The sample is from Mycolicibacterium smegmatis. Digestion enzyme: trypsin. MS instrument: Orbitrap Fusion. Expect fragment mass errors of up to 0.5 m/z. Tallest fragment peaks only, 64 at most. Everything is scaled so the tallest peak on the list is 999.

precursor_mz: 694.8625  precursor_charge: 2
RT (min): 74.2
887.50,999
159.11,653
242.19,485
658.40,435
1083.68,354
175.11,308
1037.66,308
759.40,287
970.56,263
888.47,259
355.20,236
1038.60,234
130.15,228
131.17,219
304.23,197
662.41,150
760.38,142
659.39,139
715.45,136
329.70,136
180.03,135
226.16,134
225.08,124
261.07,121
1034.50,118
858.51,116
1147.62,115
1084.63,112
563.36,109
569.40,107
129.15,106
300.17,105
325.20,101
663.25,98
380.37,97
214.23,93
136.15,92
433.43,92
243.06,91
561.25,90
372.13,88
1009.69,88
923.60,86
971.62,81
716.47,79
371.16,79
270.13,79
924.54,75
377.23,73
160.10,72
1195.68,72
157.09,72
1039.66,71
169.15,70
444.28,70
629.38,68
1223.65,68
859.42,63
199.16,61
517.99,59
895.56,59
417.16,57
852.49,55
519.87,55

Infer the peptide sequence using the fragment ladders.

Precursor m/z 694.8625, charge 2+, neutral mass 1387.710 Da.

Take water plus a proton (19.018) as the start and read the y series from the C-terminus:
y1 175.11: +156.09 = R
y3 377.23: +202.12 = a gap (could be A + M, or D + S, or T + T, in either order)
y4 563.36: +186.13 = W
y5 662.41: +99.05 = V
y7 887.50: +225.09 = a gap (could be K/Q + P, in either order)
y8 1034.50: +147.00 = tentatively F, or M(+15.99)
y9 1147.62: +113.12 = L/I
Last y ion to whole peptide (MH+): 241.10 = a gap (could be K/Q + L/I, in either order)

Beginning at a proton (1.007), read the b ions from the N-terminus:
b2 242.19: +241.18 = a gap (could be K/Q + L/I, in either order)
b3 355.20: +113.01 = L/I
b ion 1083.68: +728.48 = a stretch that the mass alone does not identify
Between the last b ion and the whole peptide (MH+ - H2O): 287.03 = a gap (could be M + R, or T + W, in either order)

Across the two ladders, b 1083.68 to the complement of y 377.23: 71.19 = A
Across the two ladders, b 1083.68 to the complement of y 175.11: 130.93 = M

That gives (241.18 Da)L(147.00 Da)(225.09 Da)VWAMR; these steps do not settle the rest. Leu and Ile weigh the same, so both are written L.

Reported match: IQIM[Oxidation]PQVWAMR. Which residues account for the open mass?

Gap 241.18 -> IQ (241.143)
Gap 147.00 -> M[Oxidation] (147.035)
Gap 225.09 -> PQ (225.111)
Calculated mass 1387.710 Da; observed 1387.710 Da.

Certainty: high, 99%
Annotated peaks:
y1-H2O+: 157.09
W immonium: 159.11
y1+: 175.11
a2+: 214.23
b2-NH3+: 225.08
b2+: 242.19
b3+: 355.20
y3+: 377.23
y7++: 444.28
y8++: 517.99
y4+: 563.36
y5+: 662.41
y7+: 887.50
y7+ isotope: 888.47
y8+: 1034.50
b9+: 1083.68
b9+ isotope: 1084.63
y9+: 1147.62